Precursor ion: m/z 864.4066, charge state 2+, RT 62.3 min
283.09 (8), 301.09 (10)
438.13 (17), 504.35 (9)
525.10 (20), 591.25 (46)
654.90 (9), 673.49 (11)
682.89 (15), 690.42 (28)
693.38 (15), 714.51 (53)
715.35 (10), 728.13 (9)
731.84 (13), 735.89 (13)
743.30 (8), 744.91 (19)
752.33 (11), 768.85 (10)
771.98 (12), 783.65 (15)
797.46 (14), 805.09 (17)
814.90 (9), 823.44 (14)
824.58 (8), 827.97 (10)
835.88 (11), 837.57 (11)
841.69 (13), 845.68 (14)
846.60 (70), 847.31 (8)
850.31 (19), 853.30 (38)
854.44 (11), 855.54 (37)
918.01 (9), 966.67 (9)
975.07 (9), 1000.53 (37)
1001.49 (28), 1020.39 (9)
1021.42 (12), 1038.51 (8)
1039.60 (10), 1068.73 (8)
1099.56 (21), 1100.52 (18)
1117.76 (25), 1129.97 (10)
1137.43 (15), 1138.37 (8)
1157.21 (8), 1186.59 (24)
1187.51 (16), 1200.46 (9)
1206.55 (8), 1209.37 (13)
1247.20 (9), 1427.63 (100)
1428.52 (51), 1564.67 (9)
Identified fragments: y4 at 504.35; y5 at 591.25; y6 at 690.42; y7 at 853.30; y8 at 1000.53; y9 at 1099.56; y10 at 1186.59; y13 at 1427.63; y13(2+) at 714.51; y14(2+) at 771.98; b3 at 301.09; b10 at 1038.51; b11 at 1137.43; b3-H2O at 283.09; b5-NH3 at 438.13; b6-NH3 at 525.10; b10-H2O at 1020.39; b10-NH3 at 1021.42; b12-H2O at 1206.55; b15-NH3 at 1564.67; a9 at 847.31; parent-H2O(2+) at 855.54; y7 isotope at 854.44; y8 isotope at 1001.49; b11 isotope at 1138.37; y10 isotope at 1187.51; y13 isotope at 1428.52
Top candidate: QGDPGSSVFYVSLEDK (almost certain)
PTMs: none
Molecular formula: C76H114N18O28
Theoretical neutral mass: 1726.8050 Da
Matched intensity: 56%
Backbone bonds with an ion: 9 of 15
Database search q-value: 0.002
Order taken from the database: Q1-G2, P4-S6, L13-K16

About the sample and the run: Cleavage enzyme: trypsin. Fragmentation by CID; spectra measured on LTQ Orbitrap Velos. Fragment masses are of low resolution, good to about 0.5 m/z.